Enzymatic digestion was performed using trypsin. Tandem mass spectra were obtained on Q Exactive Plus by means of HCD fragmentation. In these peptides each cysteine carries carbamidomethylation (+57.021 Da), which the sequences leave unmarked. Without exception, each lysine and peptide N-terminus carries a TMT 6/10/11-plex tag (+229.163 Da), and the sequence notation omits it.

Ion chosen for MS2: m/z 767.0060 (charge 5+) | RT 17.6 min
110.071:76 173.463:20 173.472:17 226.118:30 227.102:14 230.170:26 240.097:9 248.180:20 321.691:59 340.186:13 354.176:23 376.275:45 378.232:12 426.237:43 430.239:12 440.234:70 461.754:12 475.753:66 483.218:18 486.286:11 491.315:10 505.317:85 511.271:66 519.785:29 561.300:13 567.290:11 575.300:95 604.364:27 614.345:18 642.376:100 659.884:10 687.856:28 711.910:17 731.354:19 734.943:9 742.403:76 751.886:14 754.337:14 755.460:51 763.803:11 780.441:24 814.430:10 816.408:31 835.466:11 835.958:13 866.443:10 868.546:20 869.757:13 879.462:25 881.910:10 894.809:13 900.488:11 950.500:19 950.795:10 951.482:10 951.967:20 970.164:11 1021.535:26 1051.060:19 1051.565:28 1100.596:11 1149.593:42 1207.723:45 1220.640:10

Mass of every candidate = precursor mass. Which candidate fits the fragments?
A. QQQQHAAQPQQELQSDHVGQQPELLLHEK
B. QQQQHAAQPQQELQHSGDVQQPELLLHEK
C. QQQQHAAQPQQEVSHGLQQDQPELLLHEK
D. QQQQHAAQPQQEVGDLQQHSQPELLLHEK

QQQQHAAQPQQEVGDLQQHSQPELLLHEK, listed as D. The counts of b and y ions that match are 27 for A, 27 for B, 28 for C and 31 for D.

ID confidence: high
Peaks accounted for: 110.071 immonium H | 226.118 QP internal | 227.102 PE internal | 230.170 tag ion | 321.691 y3(2+) | 340.186 PEL internal | 354.176 QPQ internal | 376.275 y1 | 378.232 y4(2+) | 440.234 b5(2+) | 475.753 b6(2+) | 483.218 PQQE internal | 486.286 b2 | 491.315 y6(2+) | 505.317 y2 | 511.271 b7(2+) | 575.300 b8(2+) | 604.364 y8(2+) | 614.345 b3 | 642.376 y3 | 659.884 y9-17(2+) | 687.856 b10(2+) | 711.910 y10(2+) | 742.403 b4 | 751.886 b11(2+) | 755.460 y4 | 780.441 y11(2+) | 816.408 b12(2+) | 835.466 y12-18(2+) | 835.958 y12-17(2+) | 868.546 y5 | 879.462 b5 | 894.809 y21(3+) | 950.500 b6 | 950.795 b23(3+) | 951.967 b15(2+) | 1021.535 b7 | 1051.060 y16(2+) | 1051.565 y16(2+) 13C | 1100.596 y17(2+) | 1149.593 b8 | 1207.723 y8 | 1220.640 y19-17(2+)